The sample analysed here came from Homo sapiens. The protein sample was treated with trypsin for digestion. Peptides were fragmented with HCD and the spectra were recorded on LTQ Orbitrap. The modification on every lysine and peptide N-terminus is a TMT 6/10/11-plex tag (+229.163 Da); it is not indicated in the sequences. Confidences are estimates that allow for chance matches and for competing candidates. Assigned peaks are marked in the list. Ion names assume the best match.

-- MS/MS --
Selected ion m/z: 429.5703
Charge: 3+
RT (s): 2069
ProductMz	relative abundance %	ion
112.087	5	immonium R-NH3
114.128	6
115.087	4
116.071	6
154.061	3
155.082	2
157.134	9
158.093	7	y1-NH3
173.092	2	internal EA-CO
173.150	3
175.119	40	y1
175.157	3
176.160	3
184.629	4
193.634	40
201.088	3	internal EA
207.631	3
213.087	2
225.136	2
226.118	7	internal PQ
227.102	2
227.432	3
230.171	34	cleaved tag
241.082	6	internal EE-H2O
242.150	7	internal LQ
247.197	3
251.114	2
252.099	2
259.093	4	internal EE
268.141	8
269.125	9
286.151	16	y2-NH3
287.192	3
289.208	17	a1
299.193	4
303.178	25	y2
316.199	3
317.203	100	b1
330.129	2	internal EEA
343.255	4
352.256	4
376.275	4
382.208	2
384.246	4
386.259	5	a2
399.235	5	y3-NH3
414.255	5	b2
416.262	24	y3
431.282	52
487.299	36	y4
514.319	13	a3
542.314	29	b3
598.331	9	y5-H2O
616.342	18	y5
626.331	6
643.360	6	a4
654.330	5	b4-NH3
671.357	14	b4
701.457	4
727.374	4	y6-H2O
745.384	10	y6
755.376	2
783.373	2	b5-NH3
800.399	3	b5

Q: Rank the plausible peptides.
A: {"SPQEEALQR": 0.99}

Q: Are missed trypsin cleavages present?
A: Missed sites: 0.

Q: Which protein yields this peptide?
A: Rho guanine nucleotide exchange factor 2 (ARHGEF2, Q92974), residues 733 to 741.

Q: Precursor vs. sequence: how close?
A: The deviation from the calculated m/z of 429.5682 is +4.8 ppm.

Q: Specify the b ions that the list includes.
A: b1, b2, b3, b4 and b5.